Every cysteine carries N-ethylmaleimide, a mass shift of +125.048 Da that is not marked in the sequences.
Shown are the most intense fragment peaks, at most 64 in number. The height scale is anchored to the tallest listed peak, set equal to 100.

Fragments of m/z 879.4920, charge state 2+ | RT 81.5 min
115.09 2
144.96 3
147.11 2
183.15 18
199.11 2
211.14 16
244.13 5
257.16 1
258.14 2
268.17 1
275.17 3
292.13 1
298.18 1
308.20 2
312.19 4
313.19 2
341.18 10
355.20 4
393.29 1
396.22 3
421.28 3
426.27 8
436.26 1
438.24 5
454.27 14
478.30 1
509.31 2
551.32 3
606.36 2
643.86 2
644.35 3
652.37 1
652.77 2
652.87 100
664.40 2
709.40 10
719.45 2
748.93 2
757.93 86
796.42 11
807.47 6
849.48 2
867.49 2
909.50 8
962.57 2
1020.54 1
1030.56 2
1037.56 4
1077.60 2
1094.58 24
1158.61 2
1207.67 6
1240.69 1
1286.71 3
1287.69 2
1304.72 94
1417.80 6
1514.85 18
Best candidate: SGVPLPLGQLSGTLYQK
Assignment confidence: 99%
Modifications: none | Molecular formula: C80H132N20O24 | Calculated mass: 1756.9723 Da | Precursor neutral mass: 1756.969 Da
Fragment annotation: 652.87 [y(12)²⁺] | 1304.72 [y(12)] | 757.93 [y(14)²⁺] | 1094.58 [y(10)] | 183.15 [internal-PL-CO] | 1514.85 [y(14)] | 211.14 [internal-PL] | 454.27 [b(5)] | 796.42 [y(7)] | 341.18 [b(4)] | 909.50 [y(8)] | 426.27 [a(5)] | 1417.80 [y(13)] | 807.47 [y(15)²⁺] | 1207.67 [b(13)] | 244.13 [b(3)] | 438.24 [y(3)] | 1037.56 [y(9)] | 551.32 [b(6)] | 275.17 [y(2)] | 421.28 [internal-PLPL] | 644.35 [y(12)-NH3²⁺] | 396.22 [internal-PLGQ] | 1286.71 [y(12)-H2O] | 147.11 [y(1)] | 849.48 [b(9)] | 664.40 [b(7)] | 509.31 [internal-PLGQL] | 643.86 [y(12)-H2O²⁺] | 308.20 [internal-PLP] | 258.14 [y(2)-NH3] | 313.19 [a(4)] | 1287.69 [y(12)-NH3] | 748.93 [y(14)-H2O²⁺] | 606.36 [internal-PLPLGQ] | 962.57 [b(10)] | 652.37 [y(5)] | 436.26 [b(5)-H2O] | 257.16 [y(2)-H2O] | 268.17 [internal-PLG] | 478.30 [internal-PLPLG] | 1020.54 [y(9)-NH3] | 292.13 [internal-YQ]

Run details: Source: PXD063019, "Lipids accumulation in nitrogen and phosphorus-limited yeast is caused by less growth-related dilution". The study's record names Yarrowia lipolytica and Rhodotorula toruloides. Conditions of this sample: strain: IFO0880; material: cells; method: label-free data-dependent acquisition, Orbitrap Fusion Lumos. Digestion: trypsin. The peptide ions were fragmented by HCD.